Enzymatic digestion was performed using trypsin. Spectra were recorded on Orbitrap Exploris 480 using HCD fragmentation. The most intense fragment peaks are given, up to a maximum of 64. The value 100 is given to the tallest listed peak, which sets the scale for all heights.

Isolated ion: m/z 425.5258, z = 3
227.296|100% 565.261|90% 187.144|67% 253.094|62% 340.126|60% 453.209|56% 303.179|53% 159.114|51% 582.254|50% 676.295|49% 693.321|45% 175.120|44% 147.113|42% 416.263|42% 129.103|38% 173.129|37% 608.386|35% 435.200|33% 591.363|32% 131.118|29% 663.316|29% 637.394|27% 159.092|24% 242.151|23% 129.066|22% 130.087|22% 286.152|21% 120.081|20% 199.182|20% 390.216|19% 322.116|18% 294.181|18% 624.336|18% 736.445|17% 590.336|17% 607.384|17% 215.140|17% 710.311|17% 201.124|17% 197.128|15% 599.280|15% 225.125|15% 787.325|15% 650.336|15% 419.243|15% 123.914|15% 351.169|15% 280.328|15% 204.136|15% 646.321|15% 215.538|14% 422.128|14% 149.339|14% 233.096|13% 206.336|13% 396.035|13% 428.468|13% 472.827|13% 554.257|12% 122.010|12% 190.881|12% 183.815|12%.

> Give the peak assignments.
y4 565.26 | b2 253.09 | b3 340.13 | b4 453.21 | y2 303.18 | b5 582.25 | y5-NH3 676.30 | y5 693.32 | y1 175.12 | y3 416.26 | b4-H2O 435.20 | y2-NH3 286.15 | b3-H2O 322.12 | b6 710.31 | a5 554.26

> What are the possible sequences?
HDSLEQC(mmts)LQR
Posterior probability: 99%

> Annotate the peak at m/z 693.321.
The peak at m/z 693.321 is assigned to y5, which represents the last 5 residues (QCLQR), charge 1+.

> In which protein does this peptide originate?
Nuclear pore complex protein NUP88 (NUP88, Q9FFK6), residues 688 to 697; number of other genes with the same peptide: 3.